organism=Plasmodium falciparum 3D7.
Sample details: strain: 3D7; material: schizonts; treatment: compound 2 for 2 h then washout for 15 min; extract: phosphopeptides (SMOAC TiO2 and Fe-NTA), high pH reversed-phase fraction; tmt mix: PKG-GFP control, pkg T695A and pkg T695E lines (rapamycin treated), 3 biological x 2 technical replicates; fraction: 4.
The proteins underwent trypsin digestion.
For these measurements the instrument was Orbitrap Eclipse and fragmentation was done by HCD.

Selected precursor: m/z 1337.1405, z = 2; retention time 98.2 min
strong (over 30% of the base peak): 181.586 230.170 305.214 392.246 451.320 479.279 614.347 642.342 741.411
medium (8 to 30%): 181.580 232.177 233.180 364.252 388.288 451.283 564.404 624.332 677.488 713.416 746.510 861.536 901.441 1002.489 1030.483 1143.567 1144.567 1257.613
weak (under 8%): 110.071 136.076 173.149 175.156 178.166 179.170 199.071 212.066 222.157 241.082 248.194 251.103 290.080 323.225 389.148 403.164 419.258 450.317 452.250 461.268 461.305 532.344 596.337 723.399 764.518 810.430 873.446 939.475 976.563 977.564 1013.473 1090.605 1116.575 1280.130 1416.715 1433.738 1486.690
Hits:
1. [TMTpro]-SSYVC[Carbamidomethyl]ELNNNNDDS[Phospho]LLK[TMTpro], probability 99%
Theoretical neutral mass: 2672.2650 Da
Error: +0.5 ppm
Cleavages seen: 11 of 16
Source protein: Allantoicase domain-containing protein (PF3D7_0729100, C0H4Q1)
Species: Plasmodium falciparum
Order not shown by the fragments: N9-S14
Interpreted peaks: 136.076 immonium Y | 251.103 internal SY | 290.080 internal C[Carbamidomethyl]E | 305.214 tag ion | 364.252 a1 | 389.148 internal VC[Carbamidomethyl]E | 392.246 b1 | 403.164 internal C[Carbamidomethyl]EL | 451.283 a2 | 451.320 y1 | 461.268 b2-H2O | 479.279 b2 | 564.404 y2 | 614.347 a3 | 624.332 b3-H2O | 642.342 b3 | 677.488 y3 | 713.416 a4 | 723.399 b4-H2O | 741.411 b4 | 746.510 y4-H3PO4 | 861.536 y5-H3PO4 | 873.446 a5 | 901.441 b5 | 976.563 y6-H3PO4 | 1002.489 a6 | 1030.483 b6 | 1090.605 y7-H3PO4 | 1143.567 b7 | 1144.567 b7 M+1 | 1257.613 b8